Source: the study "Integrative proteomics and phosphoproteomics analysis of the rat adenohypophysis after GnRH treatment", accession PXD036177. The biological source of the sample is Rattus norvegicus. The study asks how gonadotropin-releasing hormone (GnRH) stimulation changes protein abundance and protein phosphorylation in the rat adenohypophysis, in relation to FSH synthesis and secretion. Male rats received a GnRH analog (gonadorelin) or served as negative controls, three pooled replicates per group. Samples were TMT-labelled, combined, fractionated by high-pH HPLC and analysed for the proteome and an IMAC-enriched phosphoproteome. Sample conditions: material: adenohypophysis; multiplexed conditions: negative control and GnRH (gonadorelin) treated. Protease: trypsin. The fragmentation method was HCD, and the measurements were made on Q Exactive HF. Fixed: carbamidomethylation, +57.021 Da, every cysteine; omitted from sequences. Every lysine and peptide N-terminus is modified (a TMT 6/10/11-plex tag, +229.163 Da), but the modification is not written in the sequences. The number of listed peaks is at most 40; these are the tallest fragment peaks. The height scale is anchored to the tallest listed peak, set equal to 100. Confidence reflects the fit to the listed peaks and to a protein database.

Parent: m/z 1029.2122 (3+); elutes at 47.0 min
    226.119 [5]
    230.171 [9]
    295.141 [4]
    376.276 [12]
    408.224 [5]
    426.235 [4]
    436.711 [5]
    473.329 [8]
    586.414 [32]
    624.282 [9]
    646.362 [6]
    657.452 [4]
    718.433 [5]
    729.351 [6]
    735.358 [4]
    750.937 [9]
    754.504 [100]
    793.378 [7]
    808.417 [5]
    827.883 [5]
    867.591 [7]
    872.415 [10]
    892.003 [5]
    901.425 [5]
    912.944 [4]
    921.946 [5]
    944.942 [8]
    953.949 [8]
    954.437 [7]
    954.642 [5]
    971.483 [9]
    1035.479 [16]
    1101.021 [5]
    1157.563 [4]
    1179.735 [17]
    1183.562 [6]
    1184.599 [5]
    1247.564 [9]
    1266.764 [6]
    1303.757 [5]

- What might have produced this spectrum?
  M[+15.9949]TEQHYPDPIQSFSPQSIPAPLK
P(correct): 99%

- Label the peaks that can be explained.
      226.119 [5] internal-PQ
    230.171 [9] tag ion
    295.141 [4] none
    376.276 [12] y1
    408.224 [5] none
    426.235 [4] internal-PIQS
    436.711 [5] b5++
    473.329 [8] none
    586.414 [32] y3
    624.282 [9] b8++
    646.362 [6] none
    657.452 [4] y4
    718.433 [5] none
    729.351 [6] b10++
    735.358 [4] b4
    750.937 [9] y12++
    754.504 [100] y5
    793.378 [7] b11++
    808.417 [5] b5-CH4SO
    827.883 [5] none
    867.591 [7] y6
    872.415 [10] b5
    892.003 [5] none
    901.425 [5] b13-H2O++
    912.944 [4] none
    921.946 [5] none
    944.942 [8] b14-H2O++
    953.949 [8] b14++
    954.437 [7] none
    954.642 [5] none
    971.483 [9] b6-CH4SO
    1035.479 [16] b6
    1101.021 [5] b17-H2O++
    1157.563 [4] b18-H2O++
    1179.735 [17] y9
    1183.562 [6] b8-CH4SO
    1184.599 [5] none
    1247.564 [9] b8
    1266.764 [6] y10
    1303.757 [5] none